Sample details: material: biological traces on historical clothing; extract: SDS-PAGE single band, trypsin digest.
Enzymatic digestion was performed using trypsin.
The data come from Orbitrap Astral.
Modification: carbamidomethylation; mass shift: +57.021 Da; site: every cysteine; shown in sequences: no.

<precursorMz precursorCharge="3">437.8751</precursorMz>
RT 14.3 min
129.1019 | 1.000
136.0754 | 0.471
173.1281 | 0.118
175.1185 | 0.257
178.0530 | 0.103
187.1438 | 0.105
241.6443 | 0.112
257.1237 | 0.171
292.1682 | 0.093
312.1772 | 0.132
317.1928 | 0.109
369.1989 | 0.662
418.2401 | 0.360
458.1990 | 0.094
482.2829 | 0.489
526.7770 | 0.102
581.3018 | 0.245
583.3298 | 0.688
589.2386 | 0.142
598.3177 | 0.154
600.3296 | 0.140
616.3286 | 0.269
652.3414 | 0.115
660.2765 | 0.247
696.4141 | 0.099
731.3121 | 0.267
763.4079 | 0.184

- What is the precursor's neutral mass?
  Take the m/z, subtract 1.00728, multiply what remains by 3, and you get 1310.603 Da.

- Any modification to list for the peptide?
  No modification to report.

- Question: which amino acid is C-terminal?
  That is arginine (R).

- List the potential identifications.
  GREDMAAYTAAR (confidence 0.99)

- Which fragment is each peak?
  Y immonium = 136.0754, y4 = 418.2401, b7 = 731.3121, y1 = 175.1185, b6 = 660.2765, y5 = 581.3018, b5 = 589.2386, y6 = 652.3414, y3 = 317.1928, b4 = 458.1990